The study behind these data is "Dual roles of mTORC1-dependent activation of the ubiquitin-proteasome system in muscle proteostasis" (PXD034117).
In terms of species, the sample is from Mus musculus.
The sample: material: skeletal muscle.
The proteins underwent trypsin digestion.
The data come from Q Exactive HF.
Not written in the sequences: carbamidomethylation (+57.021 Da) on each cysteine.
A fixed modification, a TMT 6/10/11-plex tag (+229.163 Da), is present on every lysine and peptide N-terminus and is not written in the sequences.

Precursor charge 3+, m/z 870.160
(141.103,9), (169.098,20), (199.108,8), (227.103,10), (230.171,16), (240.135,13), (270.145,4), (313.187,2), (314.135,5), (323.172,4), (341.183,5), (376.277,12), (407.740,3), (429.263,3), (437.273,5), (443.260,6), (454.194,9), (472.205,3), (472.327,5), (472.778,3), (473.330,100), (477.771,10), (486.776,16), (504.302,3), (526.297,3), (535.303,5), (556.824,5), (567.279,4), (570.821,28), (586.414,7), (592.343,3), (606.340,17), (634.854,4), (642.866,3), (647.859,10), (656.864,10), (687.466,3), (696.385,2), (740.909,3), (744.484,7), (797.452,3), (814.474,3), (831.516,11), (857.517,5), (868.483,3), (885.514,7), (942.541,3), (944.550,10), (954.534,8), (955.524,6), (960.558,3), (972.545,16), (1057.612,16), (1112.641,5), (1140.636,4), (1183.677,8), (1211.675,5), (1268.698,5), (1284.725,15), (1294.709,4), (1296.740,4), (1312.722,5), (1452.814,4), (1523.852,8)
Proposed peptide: RAASAAGASPAATPAAPESGTIPK (99%)
Chemical formula: C107[13C]8H192N30[15N]2O36; Intensity explained: 87%; Cleavages seen: 16 of 23; From protein: Alkyldihydroxyacetonephosphate synthase, peroxisomal (Agps, Q8C0I1); Protein's organism: Mus musculus; Measured neutral mass: 2607.458 Da; Residues the ladder does not order: R1-G7, P14-A15
Ions assigned:
(141.103,9) PA-CO internal, (169.098,20) PA internal, (199.108,8) TP internal, (227.103,10) PE internal, (230.171,16) whole tag, (240.135,13) PAA internal, (270.145,4) ATP internal, (313.187,2) unknown, (314.135,5) PES internal, (323.172,4) unknown, (341.183,5) PAAT internal, (376.277,12) y1+, (407.740,3) b7++, (429.263,3) unknown, (437.273,5) unknown, (443.260,6) b8++, (454.194,9) unknown, (472.205,3) PESGT internal, (472.327,5) unknown, (472.778,3) unknown, (473.330,100) y2+, (477.771,10) b9-H2O++, (486.776,16) b9++, (504.302,3) unknown, (526.297,3) b10-H2O++, (535.303,5) b10++, (556.824,5) unknown, (567.279,4) unknown, (570.821,28) b11++, (586.414,7) y3+, (592.343,3) unknown, (606.340,17) b12++, (634.854,4) unknown, (642.866,3) unknown, (647.859,10) b13-H2O++, (656.864,10) b13++, (687.466,3) y4+, (696.385,2) b14-H2O++, (740.909,3) b15++, (744.484,7) y5+, (797.452,3) b7-NH3+, (814.474,3) b7+, (831.516,11) y6+, (857.517,5) a8+, (868.483,3) b8-NH3+, (885.514,7) b8+, (942.541,3) y7-H2O+, (944.550,10) a9+, (954.534,8) b9-H2O+, (955.524,6) b9-NH3+, (960.558,3) y7+, (972.545,16) b9+, (1057.612,16) y8+, (1112.641,5) a11+, (1140.636,4) b11+, (1183.677,8) a12+, (1211.675,5) b12+, (1268.698,5) unknown, (1284.725,15) a13+, (1294.709,4) b13-H2O+, (1296.740,4) y11+, (1312.722,5) b13+, (1452.814,4) unknown, (1523.852,8) unknown